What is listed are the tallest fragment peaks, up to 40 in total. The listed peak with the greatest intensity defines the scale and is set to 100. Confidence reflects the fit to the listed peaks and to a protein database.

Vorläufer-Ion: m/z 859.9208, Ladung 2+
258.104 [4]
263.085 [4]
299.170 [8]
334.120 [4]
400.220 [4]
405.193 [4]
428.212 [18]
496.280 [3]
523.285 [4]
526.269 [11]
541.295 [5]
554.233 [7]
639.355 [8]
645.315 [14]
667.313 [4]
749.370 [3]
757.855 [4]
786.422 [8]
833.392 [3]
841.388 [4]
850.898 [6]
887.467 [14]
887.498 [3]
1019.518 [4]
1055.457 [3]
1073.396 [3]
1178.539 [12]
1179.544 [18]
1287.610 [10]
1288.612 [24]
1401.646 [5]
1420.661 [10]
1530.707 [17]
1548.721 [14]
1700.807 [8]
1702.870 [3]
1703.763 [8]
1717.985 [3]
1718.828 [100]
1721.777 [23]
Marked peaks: 1718.828 = prec, 428.212 = b4, 1530.707 = y13-H2O, 887.467 = y8, 1548.721 = y13, 1178.539 = y10, 526.269 = y5, 1420.661 = y12, 639.355 = y6, 299.170 = b3, 786.422 = y7, 541.295 = b5, 523.285 = b5-H2O, 400.220 = a4
Best match: GLQEIC[Carbamidomethyl]MTFLHNAGK
P(correct): 0.99
Other possibilities: n/a
Elemental formula: C74H119N21O22S2; Calculated mass: 1717.8280 Da; Error: -0.6 ppm; Intensity explained: 57%; Bond coverage: 8 of 14; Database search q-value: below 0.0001; Neutral mass: 1717.827 Da; Residues the ladder does not order: G1-L2, C6-M7, H11-K15

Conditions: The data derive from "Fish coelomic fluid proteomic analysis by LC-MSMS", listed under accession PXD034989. Proteolytic enzyme: trypsin. MS instrument: timsTOF Pro.